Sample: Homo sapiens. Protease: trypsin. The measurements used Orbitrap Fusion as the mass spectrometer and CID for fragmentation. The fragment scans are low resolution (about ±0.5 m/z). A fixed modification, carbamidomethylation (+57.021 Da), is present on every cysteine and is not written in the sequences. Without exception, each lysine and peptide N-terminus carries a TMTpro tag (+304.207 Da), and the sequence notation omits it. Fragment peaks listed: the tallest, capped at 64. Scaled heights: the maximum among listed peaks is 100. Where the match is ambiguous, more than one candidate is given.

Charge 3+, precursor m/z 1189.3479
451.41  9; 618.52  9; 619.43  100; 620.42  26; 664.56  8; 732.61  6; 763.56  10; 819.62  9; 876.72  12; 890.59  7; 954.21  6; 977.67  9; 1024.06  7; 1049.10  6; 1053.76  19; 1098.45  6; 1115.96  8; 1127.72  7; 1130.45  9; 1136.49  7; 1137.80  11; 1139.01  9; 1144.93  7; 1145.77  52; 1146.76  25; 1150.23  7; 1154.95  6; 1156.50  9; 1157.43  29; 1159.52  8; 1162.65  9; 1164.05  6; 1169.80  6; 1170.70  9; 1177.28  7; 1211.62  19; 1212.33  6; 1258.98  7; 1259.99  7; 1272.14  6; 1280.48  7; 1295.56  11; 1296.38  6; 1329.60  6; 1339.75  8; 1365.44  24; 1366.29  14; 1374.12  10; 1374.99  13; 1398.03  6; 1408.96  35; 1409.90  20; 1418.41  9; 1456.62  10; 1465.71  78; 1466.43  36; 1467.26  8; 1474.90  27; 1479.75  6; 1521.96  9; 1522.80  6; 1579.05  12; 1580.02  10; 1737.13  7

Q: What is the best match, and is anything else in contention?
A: FLVVLNFGDVGLSAGLQASDLPASASLPAK
Confidence in the match: 0.99

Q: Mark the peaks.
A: 619.43 [y3+]; 1465.71 [b27-H2O++]; 1145.77 [y9+]; 1408.96 [b10+ or b26-H2O++]; 620.42 [y3+ iso1]; 1146.76 [y9+ iso1]; 1365.44 [b25-H2O++]; 1053.76 [b18++]; 1211.62 [b21++]; 876.72 [b5+]; 1579.05 [b12+]; 1137.80 [b7+]; 1295.56 [b23++]; 763.56 [b4+]; 1580.02 [b12+ iso1]; 451.41 [y1+]; 819.62 [y5+]; 977.67 [y7+]; 664.56 [b3+]; 1127.72 [y9-H2O+]; 1737.13 [b14+]; 1258.98 [y10+]; 890.59 [y6+]; 954.21 [b16++]; 732.61 [y4+]; 1154.95 [b20++]